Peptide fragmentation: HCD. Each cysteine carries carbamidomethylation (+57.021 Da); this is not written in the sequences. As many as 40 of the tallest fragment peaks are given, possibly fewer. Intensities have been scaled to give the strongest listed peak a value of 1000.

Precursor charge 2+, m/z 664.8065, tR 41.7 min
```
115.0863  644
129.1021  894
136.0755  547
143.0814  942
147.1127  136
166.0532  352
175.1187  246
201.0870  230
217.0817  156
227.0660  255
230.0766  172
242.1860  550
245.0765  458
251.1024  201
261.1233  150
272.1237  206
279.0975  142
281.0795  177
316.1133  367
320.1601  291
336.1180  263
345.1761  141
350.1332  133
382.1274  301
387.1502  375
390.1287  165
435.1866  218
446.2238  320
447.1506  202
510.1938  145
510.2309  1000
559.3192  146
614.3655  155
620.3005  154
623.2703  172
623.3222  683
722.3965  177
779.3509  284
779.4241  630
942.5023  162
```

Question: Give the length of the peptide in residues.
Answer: It has 12 residues.

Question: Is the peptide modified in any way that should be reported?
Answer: Affirmative: oxidation on M12.

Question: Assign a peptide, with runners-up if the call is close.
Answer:
- AAEDYGVIKTDM[+15.9949] (confident)

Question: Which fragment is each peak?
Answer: 143.0814 is b2, 115.0863 is a2, 136.0755 is Imm-Y, 387.1502 is b4, 316.1133 is int. AED, 166.0532 is y1, 446.2238 is y4-64, 382.1274 is y3, 320.1601 is int. YGV, 336.1180 is int. DYG, 435.1866 is int. DYGV, 272.1237 is b3, 281.0795 is y2, 217.0817 is y2-64, 345.1761 is int. KTD

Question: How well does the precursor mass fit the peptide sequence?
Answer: Calculation gives m/z 664.8056, hence an error of +1.4 ppm.

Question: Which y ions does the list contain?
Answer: y1, y2 and y3.